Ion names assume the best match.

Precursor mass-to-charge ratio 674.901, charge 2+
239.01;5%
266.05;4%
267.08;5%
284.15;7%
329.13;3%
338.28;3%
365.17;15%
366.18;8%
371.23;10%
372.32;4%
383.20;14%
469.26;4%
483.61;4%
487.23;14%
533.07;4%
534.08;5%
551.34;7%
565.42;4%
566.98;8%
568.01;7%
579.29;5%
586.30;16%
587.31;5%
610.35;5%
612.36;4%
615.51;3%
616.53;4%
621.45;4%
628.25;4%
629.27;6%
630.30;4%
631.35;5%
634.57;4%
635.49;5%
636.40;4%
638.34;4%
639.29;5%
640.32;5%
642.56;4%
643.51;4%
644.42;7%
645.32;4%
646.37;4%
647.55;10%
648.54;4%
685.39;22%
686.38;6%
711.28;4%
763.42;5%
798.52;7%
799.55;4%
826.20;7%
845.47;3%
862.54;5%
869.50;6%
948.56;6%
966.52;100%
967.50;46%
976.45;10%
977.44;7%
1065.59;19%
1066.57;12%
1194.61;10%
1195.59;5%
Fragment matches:
* 329.13 = y3 +PGR
* 487.23 = y5 +GT
* 586.30 = y6 +V
* 685.39 = y7 +V
* 798.52 = y8 +I
* 869.50 = y9 +A
* 966.52 = y10 +P
* 1065.59 = y11 +V
* 1194.61 = y12 +E
* 284.15 = b2 +[Delta:H(2)C(2)]-KE
* 383.20 = b3 +V
* 551.34 = b5 +PA
* 763.42 = b7 +IV
* 862.54 = b8 +V
* 469.26 = y5-H2O
* 948.56 = y10-H2O
* 266.05 = b2-H2O
* 267.08 = b2-NH3
* 365.17 = b3-H2O
* 646.37 = b6-H2O
* 845.47 = b8-NH3
* 587.31 = y6 iso1
* 686.38 = y7 iso1
* 799.55 = y8 iso1
* 967.50 = y10 iso1
* 1066.57 = y11 iso1
* 1195.59 = y12 iso1
Putative peptide: [Delta:H(2)C(2)]-KEVPAIVVGTPGR [0.90]
Calculated monoisotopic mass: 1347.7874 Da | Matched intensity: 65% | Backbone bonds with an ion: 9 of 12 | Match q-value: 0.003 | Protein match: RNA helicase (TCDM_04204, V5B1V6) | Residues: 159-171 | Precursor neutral mass: 1347.787 Da

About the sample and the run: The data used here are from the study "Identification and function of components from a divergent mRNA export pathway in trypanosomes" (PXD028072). Sample: Trypanosoma cruzi Dm28c. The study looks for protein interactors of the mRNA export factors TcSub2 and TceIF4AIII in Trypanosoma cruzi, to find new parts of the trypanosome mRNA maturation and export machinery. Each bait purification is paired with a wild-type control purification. Sample conditions: strain: Dm28c; treatment: pull-down bait TcSub2. Protease for the digest: trypsin. Acquisition instrument: LTQ Orbitrap XL ETD. Fragment masses are of low resolution, good to about 0.5 m/z.